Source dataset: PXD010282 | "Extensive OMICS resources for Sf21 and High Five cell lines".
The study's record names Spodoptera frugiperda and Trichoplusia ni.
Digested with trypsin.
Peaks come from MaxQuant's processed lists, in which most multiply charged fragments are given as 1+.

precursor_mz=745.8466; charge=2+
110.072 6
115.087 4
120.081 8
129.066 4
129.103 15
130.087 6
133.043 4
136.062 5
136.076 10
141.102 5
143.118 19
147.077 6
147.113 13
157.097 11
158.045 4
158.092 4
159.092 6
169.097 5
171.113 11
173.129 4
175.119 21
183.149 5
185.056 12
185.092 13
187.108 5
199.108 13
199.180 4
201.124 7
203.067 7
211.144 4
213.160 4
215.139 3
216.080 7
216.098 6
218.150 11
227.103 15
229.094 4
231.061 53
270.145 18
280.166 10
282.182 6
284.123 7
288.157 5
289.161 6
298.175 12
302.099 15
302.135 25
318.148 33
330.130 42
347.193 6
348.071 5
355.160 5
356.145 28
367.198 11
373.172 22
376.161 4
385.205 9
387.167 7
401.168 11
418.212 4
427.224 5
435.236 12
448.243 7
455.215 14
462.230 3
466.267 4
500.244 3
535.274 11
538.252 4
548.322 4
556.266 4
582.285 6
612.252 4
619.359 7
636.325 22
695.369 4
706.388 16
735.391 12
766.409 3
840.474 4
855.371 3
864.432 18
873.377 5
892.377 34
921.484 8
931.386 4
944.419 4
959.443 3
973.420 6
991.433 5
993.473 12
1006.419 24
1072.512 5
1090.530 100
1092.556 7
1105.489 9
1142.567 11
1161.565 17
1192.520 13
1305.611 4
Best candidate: N[Deamidated]DVAPEEVTSTEAK
Est. probability: 98%
Mods: deamidation on N1 | Precursor error: +0.2 ppm | Share of listed intensity explained: 46% | Bonds covered: 12 of 13 | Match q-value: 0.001 | Species: Spodoptera frugiperda | Observed mass: 1489.679 Da
Labelled peaks: 147.11 = y_1 | 218.15 = y_2 | 347.19 = y_3 | 448.24 = y_4 | 535.27 = y_5 | 636.33 = y_6 | 735.39 = y_7 | 864.43 = y_8 | 993.47 = y_9 | 1090.53 = y_10 | 1161.57 = y_11 | 231.06 = b_2 | 330.13 = b_3 | 401.17 = b_4 | 855.37 = b_8 | 129.10 = y_1-H2O | 130.09 = y_1-NH3 | 201.12 = y_2-NH3 | 1072.51 = y_10-H2O | 203.07 = a_2 | 302.14 = a_3 | 373.17 = a_4 | 270.15 = internal VTS-H2O | 288.16 = internal VTS | 356.15 = internal PEE | 455.22 = internal PEEV | 556.27 = internal PEEVT